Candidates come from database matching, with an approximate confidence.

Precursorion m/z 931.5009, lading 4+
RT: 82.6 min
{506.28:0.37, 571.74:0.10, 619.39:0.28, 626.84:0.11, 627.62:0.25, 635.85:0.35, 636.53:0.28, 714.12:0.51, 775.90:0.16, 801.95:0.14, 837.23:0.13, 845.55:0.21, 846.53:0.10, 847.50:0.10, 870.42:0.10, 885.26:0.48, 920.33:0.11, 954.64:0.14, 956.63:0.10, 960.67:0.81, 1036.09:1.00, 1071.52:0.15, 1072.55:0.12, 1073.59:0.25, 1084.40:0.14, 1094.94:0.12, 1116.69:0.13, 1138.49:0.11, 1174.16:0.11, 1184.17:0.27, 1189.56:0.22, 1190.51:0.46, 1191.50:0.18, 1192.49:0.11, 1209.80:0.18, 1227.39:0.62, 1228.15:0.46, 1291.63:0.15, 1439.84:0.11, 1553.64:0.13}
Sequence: (+229.16)-FEIPEPEPTEADRIAIENGDQPLSAELK(+229.16)R (0.90)
Modifications: a TMT 6/10/11-plex tag on the N-terminus and a TMT 6/10/11-plex tag on K28
Mass error: +4.7 ppm
Measured neutral mass: 3721.974 Da
Stretches of unproven order: F1-E2, P4-E5, P6-E7, P8-E10, A11-D12, R13-E17, N18-D20, P22-S24, A25-R29
Fragment ions:
506.28 b2
619.39 b3
635.85 y9^2+
714.12 y17^3+
775.90 y19^3+
845.55 y5
846.53 y5 isotope
885.26 y22^3+
960.67 y24^3+
1071.52 b7
1072.55 b7 isotope
1073.59 y27^3+
1084.40 b17^2+
1227.39 b20^2+
1291.63 b21^2+
1439.84 b24^2+ or y24^2+

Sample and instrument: Organism(s): Mus musculus. Digestion protease: trypsin. Note that the data were acquired on LTQ Orbitrap Velos with CID fragmentation. Fragments were measured at unit resolution, so match them within 0.5 m/z.